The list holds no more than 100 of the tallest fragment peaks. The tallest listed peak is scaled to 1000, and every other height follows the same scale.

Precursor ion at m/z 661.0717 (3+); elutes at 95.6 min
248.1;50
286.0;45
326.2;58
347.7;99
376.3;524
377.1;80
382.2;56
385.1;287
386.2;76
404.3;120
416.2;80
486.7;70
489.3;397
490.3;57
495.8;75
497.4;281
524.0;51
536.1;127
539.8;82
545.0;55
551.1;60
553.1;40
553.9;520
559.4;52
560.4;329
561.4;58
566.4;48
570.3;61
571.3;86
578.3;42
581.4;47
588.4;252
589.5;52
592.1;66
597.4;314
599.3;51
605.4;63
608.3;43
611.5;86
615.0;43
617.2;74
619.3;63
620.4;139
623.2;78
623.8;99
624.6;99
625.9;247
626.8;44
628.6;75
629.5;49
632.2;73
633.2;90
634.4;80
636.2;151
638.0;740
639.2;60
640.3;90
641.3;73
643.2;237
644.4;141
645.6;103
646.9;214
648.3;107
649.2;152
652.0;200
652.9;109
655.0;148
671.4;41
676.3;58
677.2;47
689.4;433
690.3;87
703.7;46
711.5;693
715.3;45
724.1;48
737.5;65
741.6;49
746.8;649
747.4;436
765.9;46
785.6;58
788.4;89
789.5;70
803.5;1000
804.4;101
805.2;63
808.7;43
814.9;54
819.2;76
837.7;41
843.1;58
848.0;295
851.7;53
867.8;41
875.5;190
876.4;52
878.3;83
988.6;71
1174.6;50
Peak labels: 803.5: b12++, 638.0: b9-H2O++, 711.5: b10++, 746.8: b11++, 376.3: y1, 553.9: b7++, 689.4: y4, 489.3: y2, 560.4: y3, 597.4: b8++, 497.4: b6++, 646.9: b9++, 875.5: y6, 655.0: precursor-H2O+++, 536.1: b12+++ or y12-H2O+++, 404.3: b5++, 347.7: b4++, 788.4: y5, 690.3: y4 isotope, 377.1: y1 isotope, 988.6: y7, 561.4: y3 isotope, 490.3: y2 isotope, 876.4: y6 isotope, 1174.6: y8, 566.4: b3, 671.4: y4-H2O
Top candidate: (tmt)-KAHQLWLSVEALK(tmt)
P(correct): 0.80
Alternatives: K(tmt)AHQLWLSVEALK(tmt), probability 0.15
Species: Homo sapiens; Observed mass: 1980.193 Da

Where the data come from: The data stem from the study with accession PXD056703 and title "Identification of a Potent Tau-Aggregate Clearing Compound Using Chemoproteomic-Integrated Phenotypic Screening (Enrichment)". Species of origin: Homo sapiens. The sample was digested using trypsin. Which instrument and fragmentation? Orbitrap Fusion Lumos and CID. MS2 resolution: low (0.5 m/z tolerance).